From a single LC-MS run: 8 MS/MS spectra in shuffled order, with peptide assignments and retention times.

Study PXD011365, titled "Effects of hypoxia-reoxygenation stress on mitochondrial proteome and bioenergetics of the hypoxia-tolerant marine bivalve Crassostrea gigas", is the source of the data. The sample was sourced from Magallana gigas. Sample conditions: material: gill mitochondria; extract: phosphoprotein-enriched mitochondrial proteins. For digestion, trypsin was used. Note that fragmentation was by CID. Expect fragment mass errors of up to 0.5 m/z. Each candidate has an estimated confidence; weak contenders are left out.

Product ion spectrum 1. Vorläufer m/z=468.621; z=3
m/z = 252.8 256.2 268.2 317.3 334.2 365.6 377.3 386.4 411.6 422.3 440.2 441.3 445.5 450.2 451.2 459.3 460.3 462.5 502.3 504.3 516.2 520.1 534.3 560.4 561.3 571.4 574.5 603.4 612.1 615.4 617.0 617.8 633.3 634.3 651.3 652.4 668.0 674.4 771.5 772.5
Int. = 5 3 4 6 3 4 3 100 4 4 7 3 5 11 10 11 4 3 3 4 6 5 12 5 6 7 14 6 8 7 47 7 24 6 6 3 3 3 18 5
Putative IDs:
- YVISAVPITILSK (prob. 99%)
Fragment assignments: y7^2+ = 386.4; b5 = 534.3; y5 = 561.3; y11^2+ = 571.4; b6 = 633.3; b6 iso1 = 634.3; y6 = 674.4; y7 = 771.5; y7 iso1 = 772.5
Elution time: 115.7 minutes

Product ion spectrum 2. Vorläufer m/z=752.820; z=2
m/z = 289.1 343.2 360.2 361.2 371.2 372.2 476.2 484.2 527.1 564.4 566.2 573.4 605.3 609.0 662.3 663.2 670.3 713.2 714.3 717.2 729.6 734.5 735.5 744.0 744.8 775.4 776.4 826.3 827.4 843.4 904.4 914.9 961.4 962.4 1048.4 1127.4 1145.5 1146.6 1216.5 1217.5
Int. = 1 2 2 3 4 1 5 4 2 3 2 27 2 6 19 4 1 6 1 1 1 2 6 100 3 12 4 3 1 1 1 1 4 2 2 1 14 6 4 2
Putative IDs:
- QC[+57.0215]APSGEIGEDEGR (prob. 99%)
Fragment assignments: b2 = 289.1; b3 = 360.2; y3 = 361.2; y4 = 476.2; y11-18^2+ = 564.4; y11^2+ or a6 = 573.4; y5 = 605.3; y12^2+ = 609.0; y6 = 662.3; y6 iso1 = 663.2; b7-17 = 713.2; b7-17 iso1 = 714.3; parent-18^2+ = 744.0; y7 = 775.4; y7 iso1 = 776.4; b8-17 = 826.3; b8-17 iso1 = 827.4; b8 = 843.4; y9 = 961.4; y9 iso1 = 962.4; y11 = 1145.5; y11 iso1 = 1146.6; y12 = 1216.5; y12 iso1 = 1217.5
Elution time: 34.5 minutes

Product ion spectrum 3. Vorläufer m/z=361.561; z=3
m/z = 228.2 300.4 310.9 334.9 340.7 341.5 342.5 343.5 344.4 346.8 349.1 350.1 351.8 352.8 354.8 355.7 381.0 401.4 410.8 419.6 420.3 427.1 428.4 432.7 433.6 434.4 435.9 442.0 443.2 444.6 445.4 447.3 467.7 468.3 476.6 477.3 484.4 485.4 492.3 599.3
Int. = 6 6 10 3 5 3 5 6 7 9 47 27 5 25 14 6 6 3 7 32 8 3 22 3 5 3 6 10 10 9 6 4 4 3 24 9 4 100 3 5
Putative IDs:
- INQKPTLIR (prob. 98%)
Fragment assignments: b2 = 228.2; y7^2+ = 428.4; y8^2+ = 485.4; y5 = 599.3
Elution time: 23.2 minutes

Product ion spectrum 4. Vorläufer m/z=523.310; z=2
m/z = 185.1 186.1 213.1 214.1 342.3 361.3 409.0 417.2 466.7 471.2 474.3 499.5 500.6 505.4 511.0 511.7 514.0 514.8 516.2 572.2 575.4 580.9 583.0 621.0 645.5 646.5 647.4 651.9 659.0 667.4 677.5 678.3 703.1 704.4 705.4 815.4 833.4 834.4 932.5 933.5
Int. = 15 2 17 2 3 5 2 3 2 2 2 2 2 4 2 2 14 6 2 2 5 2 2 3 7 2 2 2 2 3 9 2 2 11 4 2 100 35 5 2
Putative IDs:
- IVEETLTLK (prob. 99%)
Fragment assignments: a2 = 185.1; b2 = 213.1; b3 = 342.3; y3 = 361.3; y7^2+ = 417.2; y8^2+ = 466.7; b4 = 471.2; y4 = 474.3; parent-18^2+ = 514.0; b5 = 572.2; y5 = 575.4; b6-18 = 667.4; y6 = 704.4; y6 iso1 = 705.4; y7-18 = 815.4; y7 = 833.4; y7 iso1 = 834.4; y8 = 932.5; y8 iso1 = 933.5
Elution time: 63.5 minutes

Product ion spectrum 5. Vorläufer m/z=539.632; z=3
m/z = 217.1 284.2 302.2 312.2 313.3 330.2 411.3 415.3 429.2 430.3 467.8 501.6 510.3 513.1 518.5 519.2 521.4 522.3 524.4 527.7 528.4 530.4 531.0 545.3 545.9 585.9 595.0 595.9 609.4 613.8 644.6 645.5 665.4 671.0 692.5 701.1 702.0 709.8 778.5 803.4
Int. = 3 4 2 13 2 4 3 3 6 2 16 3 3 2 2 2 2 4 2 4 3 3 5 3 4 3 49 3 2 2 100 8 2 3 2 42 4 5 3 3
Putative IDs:
- DTIVVPYHGYAIIR (prob. 99%)
Fragment assignments: b2 = 217.1; b3-18 = 312.2; b3 = 330.2; b4-18 = 411.3; y7^2+ = 415.3; b4 = 429.2; b4 iso1 = 430.3; y12^3+ = 467.8; b5 = 528.4; y9^2+ = 545.3; y10^2+ = 595.0; y11^2+ = 644.6; y6 = 692.5; y12^2+ = 701.1
Elution time: 93.4 minutes

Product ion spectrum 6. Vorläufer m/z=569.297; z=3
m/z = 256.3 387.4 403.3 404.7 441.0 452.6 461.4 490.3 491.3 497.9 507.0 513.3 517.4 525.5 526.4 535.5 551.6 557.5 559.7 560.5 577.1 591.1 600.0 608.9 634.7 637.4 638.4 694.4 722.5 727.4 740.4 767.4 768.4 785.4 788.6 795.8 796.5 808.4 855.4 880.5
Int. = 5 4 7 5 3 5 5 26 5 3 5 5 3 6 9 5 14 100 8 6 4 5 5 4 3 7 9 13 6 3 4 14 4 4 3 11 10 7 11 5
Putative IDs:
- EGDKILEINGFSLDR (prob. 99%)
Fragment assignments: y3 = 403.3; y7^2+ = 404.7; y8^2+ = 461.4; y4 = 490.3; y4 iso1 = 491.3; b10^2+ = 535.5; b11^2+ = 608.9; y5 = 637.4; b6-18 = 638.4; y6 = 694.4; b7-18 = 767.4; b7 = 785.4; y7 = 808.4; b8-18 = 880.5
Elution time: 111.9 minutes

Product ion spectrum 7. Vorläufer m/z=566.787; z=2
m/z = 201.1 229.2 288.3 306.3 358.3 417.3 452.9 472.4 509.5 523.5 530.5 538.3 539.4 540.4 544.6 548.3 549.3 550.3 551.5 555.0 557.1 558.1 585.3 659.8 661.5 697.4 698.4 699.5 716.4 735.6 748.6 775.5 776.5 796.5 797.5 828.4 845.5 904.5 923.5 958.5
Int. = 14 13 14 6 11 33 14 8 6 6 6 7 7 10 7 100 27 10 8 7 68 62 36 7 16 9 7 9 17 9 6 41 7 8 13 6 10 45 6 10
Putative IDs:
- DLENLMELR (prob. 99%)
Fragment assignments: a2 = 201.1; b2 = 229.2; y2 = 288.3; b3 = 358.3; y3 = 417.3; y7^2+ = 452.9; b4 = 472.4; y8^2+ = 509.5; y4-18 = 530.5; y4 = 548.3; y4 iso1 = 549.3; b5 = 585.3; y5 = 661.5; b6-17 = 699.5; b6 = 716.4; y6 = 775.5; y6 iso1 = 776.5; b7-17 = 828.4; b7 = 845.5; y7 = 904.5; b8 = 958.5
Elution time: 119.8 minutes

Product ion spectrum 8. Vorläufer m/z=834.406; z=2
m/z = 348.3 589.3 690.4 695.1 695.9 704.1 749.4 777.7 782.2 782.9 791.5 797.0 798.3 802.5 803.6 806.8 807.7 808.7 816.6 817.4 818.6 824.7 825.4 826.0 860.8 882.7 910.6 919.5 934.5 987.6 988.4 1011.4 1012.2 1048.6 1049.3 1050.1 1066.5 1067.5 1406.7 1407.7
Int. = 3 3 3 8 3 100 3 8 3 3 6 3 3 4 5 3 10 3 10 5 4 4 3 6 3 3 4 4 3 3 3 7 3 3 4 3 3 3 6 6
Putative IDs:
- NFPDQFQTTQINSK (prob. 99%)
Fragment assignments: y3 = 348.3; y5 = 589.3; y6 = 690.4; y12-18^2+ = 695.1; y12^2+ = 704.1; b6 = 749.4; y7 = 791.5; parent-18^2+ = 825.4; y8 = 919.5; y9-18 = 1048.6; y9 = 1066.5; y9 iso1 = 1067.5; y12 = 1406.7; y12 iso1 = 1407.7
Elution time: 77.2 minutes